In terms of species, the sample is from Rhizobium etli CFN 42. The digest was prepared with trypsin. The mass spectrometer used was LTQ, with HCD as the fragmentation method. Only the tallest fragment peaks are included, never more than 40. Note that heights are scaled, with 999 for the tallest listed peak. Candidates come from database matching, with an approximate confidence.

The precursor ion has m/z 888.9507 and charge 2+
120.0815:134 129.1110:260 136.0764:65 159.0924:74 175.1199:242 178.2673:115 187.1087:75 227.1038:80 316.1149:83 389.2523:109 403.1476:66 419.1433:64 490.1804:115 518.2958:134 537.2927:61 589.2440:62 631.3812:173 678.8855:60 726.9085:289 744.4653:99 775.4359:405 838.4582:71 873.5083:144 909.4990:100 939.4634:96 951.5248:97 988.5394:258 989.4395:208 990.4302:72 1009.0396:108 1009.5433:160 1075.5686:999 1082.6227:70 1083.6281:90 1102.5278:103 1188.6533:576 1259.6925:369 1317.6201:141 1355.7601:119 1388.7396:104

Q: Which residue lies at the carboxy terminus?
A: Arginine, symbol R.

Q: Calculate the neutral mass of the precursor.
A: 1775.887 Da, i.e. (m/z − 1.00728) × 2.

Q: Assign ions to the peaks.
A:
175.1199 y1
187.1087 b2
316.1149 internal DEA
389.2523 y3
403.1476 internal SDEA
419.1433 internal SSDE
518.2958 y4
589.2440 b6
631.3812 y5
744.4653 y6
873.5083 y7
988.5394 y8
1075.5686 y9
1188.6533 y10
1259.6925 y11
1388.7396 y12

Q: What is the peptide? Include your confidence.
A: VSSDEALSDEILETIR
Est. probability: 99%

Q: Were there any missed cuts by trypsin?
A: Missed cleavages: none.

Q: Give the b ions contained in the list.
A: b2 and b6.

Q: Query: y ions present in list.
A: y1, y3, y4, y5, y6, y7, y8, y9, y10, y11 and y12.